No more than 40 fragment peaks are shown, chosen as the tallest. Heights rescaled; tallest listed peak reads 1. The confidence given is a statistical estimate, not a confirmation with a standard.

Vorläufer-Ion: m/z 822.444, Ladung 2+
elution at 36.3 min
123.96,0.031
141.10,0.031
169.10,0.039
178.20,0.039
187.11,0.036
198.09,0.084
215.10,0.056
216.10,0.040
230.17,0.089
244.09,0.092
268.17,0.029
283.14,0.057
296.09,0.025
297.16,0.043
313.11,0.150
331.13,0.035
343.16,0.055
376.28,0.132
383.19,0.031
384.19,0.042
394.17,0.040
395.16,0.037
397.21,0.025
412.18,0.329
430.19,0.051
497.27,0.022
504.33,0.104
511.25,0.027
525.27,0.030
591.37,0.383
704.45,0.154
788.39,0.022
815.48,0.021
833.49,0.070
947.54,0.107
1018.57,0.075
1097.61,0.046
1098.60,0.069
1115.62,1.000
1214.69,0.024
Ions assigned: y1 +K[+229.1629] = 376.28, y2 +Q = 504.33, y3 +S = 591.37, y4 +I = 704.45, y5 +E = 833.49, y6 +N = 947.54, y7 +A = 1018.57, y8 +P = 1115.62, y9 +V = 1214.69, b2 +VD = 215.10, b3 +Q = 343.16, b4 +S = 430.19, y5-H2O = 815.48, y8-H2O = 1097.61, y8-NH3 = 1098.60, b4-H2O = 412.18, b5-H2O = 511.25, a2 = 187.11, int PA-CO = 141.10, int PA = 169.10, int QS-H2O = 198.09, int QS = 216.10, int DQ = 244.09, int VPA = 268.17, int PAN = 283.14, int DQS-H2O = 313.11, int DQS = 331.13, int PANEI = 525.27, intact tag = 230.17
Suggested sequence: VDQSVPANEISQK[+229.1629] [99%]
Modified residues: a TMT 6/10/11-plex tag on K13
Theoretical neutral mass: 1642.8729 Da
Backbone bonds with an ion: 11 of 12
Order not shown by the fragments: V1-D2

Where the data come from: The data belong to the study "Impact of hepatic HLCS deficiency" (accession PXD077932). Species of origin: Mus musculus. Experimental condition: run type: fraction series; material: liver; genotype: Hlcs floxed; time: 24 h fasted; tmt mix: eGFP-injected control and iCre-injected Hlcs liver knockout; fraction: 5. The proteins underwent trypsin digestion. Fragmentation: HCD; instrument: Orbitrap Fusion Lumos.